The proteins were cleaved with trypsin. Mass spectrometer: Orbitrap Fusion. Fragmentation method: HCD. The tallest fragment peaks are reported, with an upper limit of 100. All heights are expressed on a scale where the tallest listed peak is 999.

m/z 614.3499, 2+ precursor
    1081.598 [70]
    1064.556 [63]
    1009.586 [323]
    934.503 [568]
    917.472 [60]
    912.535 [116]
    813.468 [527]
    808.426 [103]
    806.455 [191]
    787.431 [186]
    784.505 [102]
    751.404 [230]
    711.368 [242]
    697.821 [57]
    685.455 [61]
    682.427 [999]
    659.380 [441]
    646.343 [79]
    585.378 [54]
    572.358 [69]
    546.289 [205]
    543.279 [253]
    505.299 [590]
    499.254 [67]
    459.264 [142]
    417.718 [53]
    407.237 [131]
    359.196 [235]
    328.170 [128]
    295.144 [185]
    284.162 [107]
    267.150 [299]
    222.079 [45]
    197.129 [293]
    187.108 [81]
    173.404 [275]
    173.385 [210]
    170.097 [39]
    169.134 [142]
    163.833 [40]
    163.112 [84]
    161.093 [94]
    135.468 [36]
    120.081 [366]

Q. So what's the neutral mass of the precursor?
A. First m/z − 1.00728, then × 2: 1226.685 Da.

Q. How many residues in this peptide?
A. 11 residues long.

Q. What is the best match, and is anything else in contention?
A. FAPVMPLLPSR (confidence 99%)

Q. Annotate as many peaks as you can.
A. y6 682.427, y9++ 505.299, y7 813.468, Imm-F 120.081, y9 1009.586, y7++ 407.237, internal PVM 328.170, y8 912.535, y5 585.378

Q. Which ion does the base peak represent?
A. At m/z 682.427 the ion is y6, which denotes the last 6 residues (PLLPSR), charge 1+.

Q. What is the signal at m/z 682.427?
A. The annotation at m/z 682.427 is y6, which stands for the last 6 residues (PLLPSR), charge 1+.

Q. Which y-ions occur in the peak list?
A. y5, y6, y7, y8 and y9.

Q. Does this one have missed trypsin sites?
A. No missed cleavages.